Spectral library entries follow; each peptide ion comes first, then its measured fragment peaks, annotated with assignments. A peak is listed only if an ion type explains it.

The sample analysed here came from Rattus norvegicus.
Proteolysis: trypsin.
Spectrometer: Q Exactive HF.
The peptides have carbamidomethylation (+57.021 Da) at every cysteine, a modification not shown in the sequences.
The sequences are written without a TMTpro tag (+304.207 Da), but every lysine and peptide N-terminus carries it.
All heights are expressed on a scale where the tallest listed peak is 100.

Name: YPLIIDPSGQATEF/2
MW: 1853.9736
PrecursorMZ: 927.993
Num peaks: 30
120.081 10 F immonium
136.076 9 Y immonium
166.086 4 y1
183.149 5 int(PL-CO)
185.092 11 int(PS)
186.087 6 int(GQ)
203.103 9 int(TE-CO)
211.144 8 int(PL)
213.087 6 int(DP)
231.098 12 int(TE)
277.118 13 y2-H2O
305.215 10 cleaved tag
324.228 5 int(PLI)
370.172 25 int(PSGQ)
440.283 15 a1
441.209 9 int(PSGQA)
468.278 84 b1
542.258 4 int(PSGQAT)
552.339 7 int(PLIID)
565.331 4 b2
650.420 9 a3
678.415 56 b3
763.504 11 a4
791.499 79 b4
836.379 7 y8
904.583 44 b5
1019.610 100 b6
1203.696 4 b8
1260.719 4 b9
1459.812 6 b11
Estimated confidence: 0.99